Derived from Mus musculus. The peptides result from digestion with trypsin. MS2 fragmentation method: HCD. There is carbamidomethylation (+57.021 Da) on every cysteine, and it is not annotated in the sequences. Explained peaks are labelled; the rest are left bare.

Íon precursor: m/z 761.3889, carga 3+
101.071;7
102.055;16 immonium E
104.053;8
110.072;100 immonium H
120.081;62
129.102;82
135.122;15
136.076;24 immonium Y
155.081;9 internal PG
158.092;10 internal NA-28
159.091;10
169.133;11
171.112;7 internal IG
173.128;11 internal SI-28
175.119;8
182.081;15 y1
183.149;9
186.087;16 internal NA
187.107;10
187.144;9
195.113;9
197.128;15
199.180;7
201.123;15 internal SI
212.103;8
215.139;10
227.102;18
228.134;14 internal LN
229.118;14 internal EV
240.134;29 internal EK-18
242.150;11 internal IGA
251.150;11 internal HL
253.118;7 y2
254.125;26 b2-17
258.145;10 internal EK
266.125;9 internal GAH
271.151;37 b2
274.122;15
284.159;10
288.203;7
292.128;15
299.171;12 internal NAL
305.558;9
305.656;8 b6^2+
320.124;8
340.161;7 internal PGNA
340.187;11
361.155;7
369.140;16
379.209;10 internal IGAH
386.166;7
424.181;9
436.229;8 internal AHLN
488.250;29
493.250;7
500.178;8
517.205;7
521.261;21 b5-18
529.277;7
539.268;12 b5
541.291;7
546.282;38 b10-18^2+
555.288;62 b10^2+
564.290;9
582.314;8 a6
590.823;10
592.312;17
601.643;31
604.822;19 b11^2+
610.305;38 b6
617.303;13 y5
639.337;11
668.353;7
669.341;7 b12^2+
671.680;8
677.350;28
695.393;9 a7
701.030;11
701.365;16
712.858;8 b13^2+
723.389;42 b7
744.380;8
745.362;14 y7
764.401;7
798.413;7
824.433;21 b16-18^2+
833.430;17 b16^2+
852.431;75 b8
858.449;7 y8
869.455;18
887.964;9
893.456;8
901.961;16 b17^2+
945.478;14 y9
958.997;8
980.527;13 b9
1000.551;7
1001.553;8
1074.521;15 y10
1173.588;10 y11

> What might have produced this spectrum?
NRPGNALEKEVESIGAHLNAY [confident]

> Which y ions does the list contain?
y1, y2, y5, y7, y8, y9, y10 and y11.

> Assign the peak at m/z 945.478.
Ion y9 is the peak at m/z 945.478: the last 9 residues (SIGAHLNAY), charge 1+.

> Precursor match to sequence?
The calculated m/z comes out at 761.3890, for an error of -0.1 ppm.